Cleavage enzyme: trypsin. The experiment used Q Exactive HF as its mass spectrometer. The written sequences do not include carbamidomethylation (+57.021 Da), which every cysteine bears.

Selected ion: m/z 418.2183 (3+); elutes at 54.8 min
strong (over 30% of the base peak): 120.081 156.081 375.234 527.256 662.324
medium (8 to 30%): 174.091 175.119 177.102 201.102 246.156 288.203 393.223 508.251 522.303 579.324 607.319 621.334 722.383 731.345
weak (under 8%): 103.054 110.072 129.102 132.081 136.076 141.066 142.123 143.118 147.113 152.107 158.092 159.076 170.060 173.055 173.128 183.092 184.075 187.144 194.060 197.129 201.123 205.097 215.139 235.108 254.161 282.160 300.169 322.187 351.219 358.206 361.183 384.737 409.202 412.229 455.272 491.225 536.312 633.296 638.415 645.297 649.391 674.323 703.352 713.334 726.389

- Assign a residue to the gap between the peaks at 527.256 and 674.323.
  The match is phenylalanine (F): gap 147.067, residue mass 147.068.

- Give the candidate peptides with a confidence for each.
  #1 RPTGDFGFSLR [very strong]

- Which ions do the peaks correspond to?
    120.081 immonium F
  141.066 internal TG-H2O
  158.092 y1-NH3
  159.076 internal TG
  173.055 internal GD
  173.128 internal SL-CO
  175.119 y1
  177.102 internal FG-CO
  201.123 internal SL
  205.097 internal FG
  235.108 internal FS
  254.161 b2
  288.203 y2
  358.206 y3-NH3
  375.234 y3
  412.229 b4
  522.303 y4
  527.256 b5
  579.324 y5
  674.323 b6
  703.352 a7
  713.334 b7-H2O
  726.389 y6
  731.345 b7

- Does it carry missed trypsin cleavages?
  No site was missed.

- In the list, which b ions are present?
  b2, b4, b5, b6 and b7.

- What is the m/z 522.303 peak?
  Identity of m/z 522.303: y4 - the last 4 residues (FSLR), charge 1+.